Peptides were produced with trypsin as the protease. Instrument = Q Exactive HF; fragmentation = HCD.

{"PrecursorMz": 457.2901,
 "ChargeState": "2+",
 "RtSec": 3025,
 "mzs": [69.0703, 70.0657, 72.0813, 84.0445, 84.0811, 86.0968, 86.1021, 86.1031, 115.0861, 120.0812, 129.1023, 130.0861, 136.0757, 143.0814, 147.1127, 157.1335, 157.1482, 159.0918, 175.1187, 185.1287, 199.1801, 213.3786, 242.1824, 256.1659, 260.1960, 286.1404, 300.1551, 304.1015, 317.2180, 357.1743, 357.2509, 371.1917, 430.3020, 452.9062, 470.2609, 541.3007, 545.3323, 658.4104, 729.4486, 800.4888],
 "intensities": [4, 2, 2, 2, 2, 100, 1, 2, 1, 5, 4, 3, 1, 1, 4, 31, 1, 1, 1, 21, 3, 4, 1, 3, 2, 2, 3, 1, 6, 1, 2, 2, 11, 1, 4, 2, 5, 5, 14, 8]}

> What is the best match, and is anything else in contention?
- IAALDIGIK 0.99

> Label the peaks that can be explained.
  84.0811 imm. K-NH3
  86.0968 imm. L/I
  115.0861 internal AA-CO
  129.1023 y1-H2O
  130.0861 y1-NH3
  143.0814 internal AA
  147.1127 y1
  157.1335 a2
  185.1287 b2
  256.1659 b3
  260.1960 y2
  286.1404 internal DIG
  300.1551 internal ALD
  317.2180 y3
  371.1917 internal AALD
  430.3020 y4
  545.3323 y5
  658.4104 y6
  729.4486 y7
  800.4888 y8